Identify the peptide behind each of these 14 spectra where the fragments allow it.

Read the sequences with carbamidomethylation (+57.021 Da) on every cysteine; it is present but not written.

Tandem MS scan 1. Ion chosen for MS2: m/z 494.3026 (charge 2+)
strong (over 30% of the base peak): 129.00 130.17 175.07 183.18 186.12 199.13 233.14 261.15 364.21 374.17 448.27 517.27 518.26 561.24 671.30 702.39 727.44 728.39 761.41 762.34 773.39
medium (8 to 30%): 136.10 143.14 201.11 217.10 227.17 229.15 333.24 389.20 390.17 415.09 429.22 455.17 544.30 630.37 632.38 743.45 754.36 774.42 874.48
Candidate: FLPIKVDR (99%)
Fragment annotation:
727.44	y(6)
517.27	y(4)
364.21	y(6)++
233.14	a(2)
175.07	y(1)
261.15	b(2)
630.37	y(5)
389.20	y(3)

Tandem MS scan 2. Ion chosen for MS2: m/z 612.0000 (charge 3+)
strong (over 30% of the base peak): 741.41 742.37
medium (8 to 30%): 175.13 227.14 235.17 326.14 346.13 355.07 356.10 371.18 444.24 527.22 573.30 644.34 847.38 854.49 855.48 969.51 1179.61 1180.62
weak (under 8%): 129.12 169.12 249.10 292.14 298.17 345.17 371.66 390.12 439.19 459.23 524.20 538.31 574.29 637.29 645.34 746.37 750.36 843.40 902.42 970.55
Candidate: HPEYKPLDLPAEVVAR (99%)
Fragment annotation:
741.41	y(7)
742.37	y(7) isotope
847.38	b(7)-H2O
573.30	y(5)
644.34	y(6)
1179.61	y(11)
371.18	y(7)++
854.49	y(8)
1180.62	y(11) isotope
444.24	y(4)
969.51	y(9)
346.13	b(3)-H2O
855.48	y(8) isotope
235.17	b(2)
175.13	y(1)
527.22	b(4)
970.55	y(9) isotope
345.17	y(3)
637.29	b(5)-H2O
574.29	y(5) isotope
538.31	b(9)-H2O++

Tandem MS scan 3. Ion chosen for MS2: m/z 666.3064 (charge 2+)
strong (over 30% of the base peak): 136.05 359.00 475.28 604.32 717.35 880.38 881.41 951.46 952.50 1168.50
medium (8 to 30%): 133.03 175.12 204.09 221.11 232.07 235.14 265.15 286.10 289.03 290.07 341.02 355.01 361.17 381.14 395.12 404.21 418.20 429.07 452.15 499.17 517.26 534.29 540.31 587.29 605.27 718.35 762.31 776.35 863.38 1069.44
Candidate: YGCAYLEATQR (99%)
Fragment annotation:
880.38	y(7)
717.35	y(6)
604.32	y(5)
951.46	y(8)
475.28	y(4)
881.41	y(7) isotope
359.00	y(6)++
952.50	y(8) isotope
1168.50	y(10)
381.14	b(3)
718.35	y(6) isotope
404.21	y(3)
175.12	y(1)
452.15	b(4)
221.11	b(2)
286.10	y(2)-NH3
204.09	b(2)-NH3
605.27	y(5) isotope
863.38	y(7)-NH3
587.29	y(5)-NH3

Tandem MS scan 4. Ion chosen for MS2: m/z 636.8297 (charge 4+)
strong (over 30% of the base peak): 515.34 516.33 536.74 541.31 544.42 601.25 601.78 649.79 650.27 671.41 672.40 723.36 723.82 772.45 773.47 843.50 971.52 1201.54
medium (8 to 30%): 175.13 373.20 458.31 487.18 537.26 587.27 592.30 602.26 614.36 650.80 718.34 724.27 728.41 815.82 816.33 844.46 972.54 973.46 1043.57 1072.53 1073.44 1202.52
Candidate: IESHNHPSAVEPFQGAATGVGGILR (99%)
Fragment annotation:
601.25	b(11)++
772.45	y(8)
671.41	y(7)
515.34	y(5)
649.79	b(12)++
843.50	y(9)
1201.54	b(11)
773.47	y(8) isotope
971.52	y(11)
723.82	b(13)++
544.42	b(15)+++
536.74	b(10)++
516.33	y(5) isotope
614.36	y(6)
718.34	b(6)
844.46	y(9) isotope
1202.52	b(11) isotope
972.54	y(11) isotope
816.33	b(15)++
1072.53	b(10) or b(22)++
458.31	y(4)
487.18	b(9)++
175.13	y(1)

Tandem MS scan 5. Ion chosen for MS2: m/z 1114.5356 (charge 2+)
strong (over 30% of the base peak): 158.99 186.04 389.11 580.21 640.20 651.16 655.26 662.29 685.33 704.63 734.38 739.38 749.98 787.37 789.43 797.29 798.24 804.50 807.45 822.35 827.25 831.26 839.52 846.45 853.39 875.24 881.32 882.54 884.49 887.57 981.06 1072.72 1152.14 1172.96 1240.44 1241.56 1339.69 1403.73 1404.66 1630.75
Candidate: GQIISVNNYSAVTAACLMCR (90%)
Fragment annotation:
739.38	y(5)
186.04	b(2)
580.21	b(6)-H2O
1630.75	y(14)
881.32	y(7)

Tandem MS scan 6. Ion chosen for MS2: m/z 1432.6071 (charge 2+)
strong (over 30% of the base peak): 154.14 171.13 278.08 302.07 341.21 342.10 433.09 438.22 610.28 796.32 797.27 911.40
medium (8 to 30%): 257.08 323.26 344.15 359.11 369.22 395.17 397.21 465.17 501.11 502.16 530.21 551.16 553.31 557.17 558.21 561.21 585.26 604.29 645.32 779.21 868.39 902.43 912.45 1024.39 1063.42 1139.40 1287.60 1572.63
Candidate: GMEDGIDEGMSAVTGQFDIDWGDYQK (90%)
Fragment annotation:
796.32	y(6)
610.28	y(5)
911.40	y(7)
171.13	b(2)-H2O
797.27	y(6) isotope
438.22	y(3)
433.09	b(4)
585.26	b(6)-H2O
553.31	y(4)
912.45	y(7) isotope
257.08	y(2)-H2O
1572.63	y(13)
1139.40	y(9)
1024.39	y(8)

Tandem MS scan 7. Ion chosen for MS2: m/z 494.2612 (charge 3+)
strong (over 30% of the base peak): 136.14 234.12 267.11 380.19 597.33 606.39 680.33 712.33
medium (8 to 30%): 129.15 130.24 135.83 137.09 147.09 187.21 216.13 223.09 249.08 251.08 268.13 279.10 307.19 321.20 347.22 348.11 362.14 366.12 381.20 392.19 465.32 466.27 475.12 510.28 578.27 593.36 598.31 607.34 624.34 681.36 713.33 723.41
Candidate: EHILLYDSYLSK (99%)
Fragment annotation:
136.14	imm. Y
380.19	b(3)
712.33	y(6)
267.11	b(2)
597.33	y(5)
606.39	b(5)
234.12	y(2)
362.14	b(3)-H2O
624.34	b(10)++
347.22	y(3)
607.34	b(5) isotope
249.08	b(2)-H2O
713.33	y(6) isotope
381.20	b(3) isotope
147.09	y(1)
510.28	y(4)
465.32	a(4)
216.13	y(2)-H2O
598.31	y(5) isotope

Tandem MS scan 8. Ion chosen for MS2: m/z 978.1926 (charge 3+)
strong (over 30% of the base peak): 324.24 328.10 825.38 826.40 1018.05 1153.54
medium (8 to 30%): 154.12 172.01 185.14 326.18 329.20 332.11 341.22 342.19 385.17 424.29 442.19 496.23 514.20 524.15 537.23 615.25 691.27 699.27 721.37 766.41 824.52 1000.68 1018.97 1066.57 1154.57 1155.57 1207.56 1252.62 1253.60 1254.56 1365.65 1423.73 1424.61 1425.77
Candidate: FTTQLSSTYPILSQLVSGALPLTETHK (90%)
Fragment annotation:
825.38	y(7)
1153.54	y(11)
826.40	y(7) isotope
1066.57	y(10)
1154.57	y(11) isotope
1252.62	y(12)
615.25	y(5)
385.17	y(3)
514.20	y(4)
1365.65	y(13)
332.11	b(3)-H2O
496.23	y(4)-H2O
1253.60	y(12) isotope

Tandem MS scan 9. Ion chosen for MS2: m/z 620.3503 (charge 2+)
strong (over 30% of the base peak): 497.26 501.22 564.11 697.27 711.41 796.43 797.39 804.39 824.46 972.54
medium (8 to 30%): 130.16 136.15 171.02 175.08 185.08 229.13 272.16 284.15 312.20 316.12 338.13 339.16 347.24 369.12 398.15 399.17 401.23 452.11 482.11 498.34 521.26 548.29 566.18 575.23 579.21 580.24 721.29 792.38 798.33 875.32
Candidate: IGSGEVSIPPGVK (90%)
Fragment annotation:
497.26	y(5)
796.43	y(8)
797.39	y(8) isotope
564.11	y(12)++
697.27	y(7)
498.34	y(5) isotope
171.02	b(2)
229.13	y(2)-NH3

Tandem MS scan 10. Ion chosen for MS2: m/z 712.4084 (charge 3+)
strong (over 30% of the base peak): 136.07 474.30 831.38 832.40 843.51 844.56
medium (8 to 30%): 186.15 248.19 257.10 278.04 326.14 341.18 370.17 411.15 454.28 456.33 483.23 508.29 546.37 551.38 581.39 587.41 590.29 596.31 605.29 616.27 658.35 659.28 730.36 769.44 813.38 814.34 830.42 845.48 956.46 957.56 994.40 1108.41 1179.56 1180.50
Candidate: KPLDYLTYNALGQAILLTK (99%)
Fragment annotation:
843.51	y(8)
844.56	y(8) isotope
136.07	imm. Y
831.38	b(7) or b(15)++
474.30	y(4)
1179.56	b(10)
730.36	b(6)
587.41	y(5)
1180.50	b(10) isotope
994.40	b(8)
581.39	b(10)-H2O++
814.34	b(7)-NH3
658.35	y(6)
248.19	y(2)
956.46	y(9)
1108.41	b(9)
813.38	b(7)-H2O
456.33	y(4)-H2O
454.28	b(4)
590.29	b(10)++
769.44	y(7)-NH3

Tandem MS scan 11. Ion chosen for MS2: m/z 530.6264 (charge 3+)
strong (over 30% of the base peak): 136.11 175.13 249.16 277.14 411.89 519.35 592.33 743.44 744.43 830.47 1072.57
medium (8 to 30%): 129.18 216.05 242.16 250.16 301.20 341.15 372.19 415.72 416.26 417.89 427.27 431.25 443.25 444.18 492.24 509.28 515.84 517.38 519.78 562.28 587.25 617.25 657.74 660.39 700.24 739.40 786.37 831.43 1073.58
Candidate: IYLQNQSPETIKR (99%)
Fragment annotation:
743.44	y(6)
830.47	y(7)
744.43	y(6) isotope
136.11	imm. Y
1072.57	y(9)
249.16	a(2)
277.14	b(2)
175.13	y(1)
831.43	y(7) isotope
372.19	y(6)++ or b(3)-H2O
517.38	y(4)
416.26	y(3)
657.74	y(11)++

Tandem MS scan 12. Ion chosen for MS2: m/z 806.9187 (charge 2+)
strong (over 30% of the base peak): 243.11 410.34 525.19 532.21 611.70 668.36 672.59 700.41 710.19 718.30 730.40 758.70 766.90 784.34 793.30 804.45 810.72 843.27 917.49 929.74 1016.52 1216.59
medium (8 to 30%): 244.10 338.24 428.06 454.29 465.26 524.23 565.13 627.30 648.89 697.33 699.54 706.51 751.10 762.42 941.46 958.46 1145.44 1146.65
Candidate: QNIADLQAQVAANEK (60%)
Fragment annotation:
525.19	b(5)-NH3
243.11	b(2)
532.21	y(5)
338.24	b(3)-H2O
941.46	y(9)-NH3
958.46	y(9)
524.23	b(5)-H2O
627.30	a(6)

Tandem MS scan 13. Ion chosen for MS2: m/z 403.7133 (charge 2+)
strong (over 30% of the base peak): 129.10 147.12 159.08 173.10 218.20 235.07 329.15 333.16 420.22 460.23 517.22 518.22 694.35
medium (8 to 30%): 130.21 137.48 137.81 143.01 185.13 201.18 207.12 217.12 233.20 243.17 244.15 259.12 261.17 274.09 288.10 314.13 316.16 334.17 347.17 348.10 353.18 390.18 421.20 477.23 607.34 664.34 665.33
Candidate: AAFPSWK (99%)
Fragment annotation:
517.22	y(4)
333.16	y(2)
420.22	y(3)
147.12	y(1)
159.08	imm. W
129.10	y(1)-H2O
143.01	b(2)
421.20	y(3) isotope
259.12	y(4)++
316.16	y(2)-NH3
664.34	y(5)

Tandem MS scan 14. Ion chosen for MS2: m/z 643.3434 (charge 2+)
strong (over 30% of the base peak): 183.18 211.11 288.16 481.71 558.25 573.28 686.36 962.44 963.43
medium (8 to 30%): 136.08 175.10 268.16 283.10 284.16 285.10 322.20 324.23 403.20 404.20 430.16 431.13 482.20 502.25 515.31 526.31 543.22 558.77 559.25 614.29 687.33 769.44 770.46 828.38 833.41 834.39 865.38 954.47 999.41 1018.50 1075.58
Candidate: LPLPGEFQQEK (90%)
Fragment annotation:
962.44	y(8)
211.11	b(2)
963.43	y(8) isotope
481.71	y(8)++
183.18	a(2)
865.38	y(7)
403.20	b(4)-H2O
1075.58	y(9)
324.23	b(3)
515.31	y(4)-NH3

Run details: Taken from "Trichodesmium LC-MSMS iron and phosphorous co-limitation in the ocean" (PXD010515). The sample was taken from Trichodesmium erythraeum IMS101. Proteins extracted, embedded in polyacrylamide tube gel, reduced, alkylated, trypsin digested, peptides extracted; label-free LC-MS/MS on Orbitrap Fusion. The sample: strain: IMS101. Protease for the digest: trypsin. What were the spectra measured on? Orbitrap Fusion. Fragment masses are of low resolution, good to about 0.5 m/z.